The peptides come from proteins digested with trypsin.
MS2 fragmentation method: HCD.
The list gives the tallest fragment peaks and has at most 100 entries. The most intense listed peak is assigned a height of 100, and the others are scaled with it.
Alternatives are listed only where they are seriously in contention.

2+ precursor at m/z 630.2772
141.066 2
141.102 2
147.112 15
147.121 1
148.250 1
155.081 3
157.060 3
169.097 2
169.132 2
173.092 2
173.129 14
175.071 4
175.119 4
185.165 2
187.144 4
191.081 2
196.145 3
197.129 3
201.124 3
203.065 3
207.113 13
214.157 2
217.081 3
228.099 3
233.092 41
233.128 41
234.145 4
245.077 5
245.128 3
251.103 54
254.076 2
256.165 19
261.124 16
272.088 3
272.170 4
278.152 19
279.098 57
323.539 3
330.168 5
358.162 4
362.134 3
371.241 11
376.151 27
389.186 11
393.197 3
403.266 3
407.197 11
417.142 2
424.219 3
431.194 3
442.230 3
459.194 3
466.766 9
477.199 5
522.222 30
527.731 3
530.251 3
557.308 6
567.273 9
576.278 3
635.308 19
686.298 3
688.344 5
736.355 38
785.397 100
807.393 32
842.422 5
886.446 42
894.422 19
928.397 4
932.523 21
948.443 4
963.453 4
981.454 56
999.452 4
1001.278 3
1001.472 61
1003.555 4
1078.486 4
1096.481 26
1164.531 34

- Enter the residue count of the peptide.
  Peptide length = 11 residues.

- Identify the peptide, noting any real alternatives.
  YDSSATLDEMK
Reliability: confident, 99%

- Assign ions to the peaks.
  147.11 = y1, 155.08 = int. AT-H2O, 157.06 = int. SS-H2O, 173.09 = int. AT, 175.07 = int. SS, 203.07 = int. DS, 217.08 = int. DE-CO, 245.08 = int. DE, 251.10 = a2, 261.12 = y2-NH3, 278.15 = y2, 279.10 = b2, 330.17 = int. TLD, 358.16 = int. LDE, 389.19 = y3-H2O, 407.20 = y3, 522.22 = y4, 635.31 = y5, 736.36 = y6, 807.39 = y7, 894.42 = y8, 963.45 = y9-H2O, 981.45 = y9, 1096.48 = y10

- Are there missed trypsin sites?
  There are none.

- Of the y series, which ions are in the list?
  y1, y2, y3, y4, y5, y6, y7, y8, y9 and y10.

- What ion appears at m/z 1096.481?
  m/z 1096.481 corresponds to y10, i.e. the last 10 residues (DSSATLDEMK), charge 1+.